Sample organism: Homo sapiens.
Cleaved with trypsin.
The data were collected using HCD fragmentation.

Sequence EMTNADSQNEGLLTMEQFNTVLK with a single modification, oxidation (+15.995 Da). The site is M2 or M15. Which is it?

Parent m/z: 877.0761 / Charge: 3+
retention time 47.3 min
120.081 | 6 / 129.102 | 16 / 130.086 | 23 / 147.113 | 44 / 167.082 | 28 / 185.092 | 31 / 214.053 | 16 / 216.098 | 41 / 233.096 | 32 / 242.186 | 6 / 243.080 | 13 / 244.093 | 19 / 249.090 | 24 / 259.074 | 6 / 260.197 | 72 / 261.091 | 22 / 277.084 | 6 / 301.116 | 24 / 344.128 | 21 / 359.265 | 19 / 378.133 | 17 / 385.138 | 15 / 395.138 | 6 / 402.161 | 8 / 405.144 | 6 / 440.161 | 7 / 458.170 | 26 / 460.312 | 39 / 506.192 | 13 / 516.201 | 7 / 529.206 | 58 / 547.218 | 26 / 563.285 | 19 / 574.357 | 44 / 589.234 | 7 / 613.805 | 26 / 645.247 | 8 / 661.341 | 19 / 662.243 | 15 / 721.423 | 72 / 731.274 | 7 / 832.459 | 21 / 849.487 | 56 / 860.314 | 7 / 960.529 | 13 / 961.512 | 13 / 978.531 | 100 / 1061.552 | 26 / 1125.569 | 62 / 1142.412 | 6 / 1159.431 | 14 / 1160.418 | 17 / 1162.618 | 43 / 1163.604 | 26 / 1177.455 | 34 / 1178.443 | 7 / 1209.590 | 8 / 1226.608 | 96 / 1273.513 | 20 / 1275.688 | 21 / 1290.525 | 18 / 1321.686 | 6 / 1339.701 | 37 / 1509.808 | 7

y9 at 1125.569, y10 at 1226.608 and y11 at 1339.701: consistent with M15, not with M2. The modification lies on M15, hence EMTNADSQNEGLLTM[Oxidation]EQFNTVLK.

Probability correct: 99%
Annotated peaks:
mz,ion
120.08,imm(F)
129.10,y1-H2O
130.09,y1-NH3
147.11,y1
216.10,int(TN)
233.10,a2
242.19,y2-H2O
243.08,b2-H2O
244.09,int(NE)
249.09,int(TM[Oxidation])
259.07,int(M[Oxidation]E-H2O)
260.20,y2
261.09,b2
277.08,int(M[Oxidation]E)
301.12,int(NAD)
344.13,b3-H2O
359.27,y3
378.13,int(TM[Oxidation]E)
402.16,int(TNAD)
405.14,int(M[Oxidation]EQ)
458.17,b4-H2O
460.31,y4
506.19,int(TM[Oxidation]EQ)
529.21,b5-H2O
547.22,b5
563.29,y9^2+
574.36,y5
613.81,y10^2+
661.34,y11-H2O^2+
662.24,b6
721.42,y6
731.27,b7-H2O
832.46,y7-NH3
849.49,y7
860.31,b8-NH3
960.53,y8-H2O
961.51,y8-NH3
978.53,y8
1125.57,y9
1159.43,b11-H2O
1160.42,b11-NH3
1162.62,y10-CH4SO
1177.46,b11
1209.59,y10-NH3
1226.61,y10
1273.51,b12-NH3
1275.69,y11-CH4SO
1290.53,b12
1321.69,y11-H2O
1339.70,y11
1509.81,y13